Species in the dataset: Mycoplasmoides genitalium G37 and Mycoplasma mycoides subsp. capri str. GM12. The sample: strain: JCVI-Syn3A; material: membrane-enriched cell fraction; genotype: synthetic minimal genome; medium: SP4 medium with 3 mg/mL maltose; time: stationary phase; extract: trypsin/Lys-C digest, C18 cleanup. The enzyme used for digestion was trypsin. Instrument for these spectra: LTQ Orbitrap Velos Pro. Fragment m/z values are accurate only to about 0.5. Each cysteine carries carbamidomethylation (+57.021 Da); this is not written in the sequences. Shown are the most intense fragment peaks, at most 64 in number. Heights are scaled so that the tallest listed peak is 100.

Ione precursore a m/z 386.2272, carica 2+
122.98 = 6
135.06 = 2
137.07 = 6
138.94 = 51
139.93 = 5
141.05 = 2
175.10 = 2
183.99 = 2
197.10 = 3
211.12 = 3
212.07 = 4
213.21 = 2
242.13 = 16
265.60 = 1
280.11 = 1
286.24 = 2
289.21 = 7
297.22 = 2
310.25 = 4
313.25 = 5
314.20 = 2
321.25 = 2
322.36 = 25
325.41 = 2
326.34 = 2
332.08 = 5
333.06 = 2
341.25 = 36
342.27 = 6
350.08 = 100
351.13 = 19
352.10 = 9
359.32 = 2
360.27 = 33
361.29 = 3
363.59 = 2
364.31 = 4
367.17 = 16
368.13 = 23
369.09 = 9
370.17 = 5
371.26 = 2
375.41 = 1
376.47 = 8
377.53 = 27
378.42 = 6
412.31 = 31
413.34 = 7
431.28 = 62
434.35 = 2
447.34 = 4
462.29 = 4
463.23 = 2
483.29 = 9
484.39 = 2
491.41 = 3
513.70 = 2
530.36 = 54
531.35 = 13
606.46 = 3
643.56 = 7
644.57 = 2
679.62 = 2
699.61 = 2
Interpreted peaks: y_2 = 289.21; y_3 = 360.27; y_4 = 431.28; y_5 = 530.36; y_6 = 643.56; y_6^2 = 322.36; b_3 = 242.13; b_4 = 341.25; b_5 = 412.31; b_6 = 483.29; precursor-H2O^2 = 377.53; y_3 M+1 = 361.29; b_5 M+1 = 413.34; b_6 M+1 = 484.39; y_5 M+1 = 531.35; y_6 M+1 = 644.57
Hits:
1) GAIVAANR: confident
Mods: none
Intensity explained: 49%
Cleavages seen: 5 of 7
Protein match: Dihydrolipoyl dehydrogenase (lpdA, A0AAE2EIN0)
Residues: 448-455
Precursor neutral mass: 770.440 Da
Order not fixed by the main ion series: G1-A2, N7-R8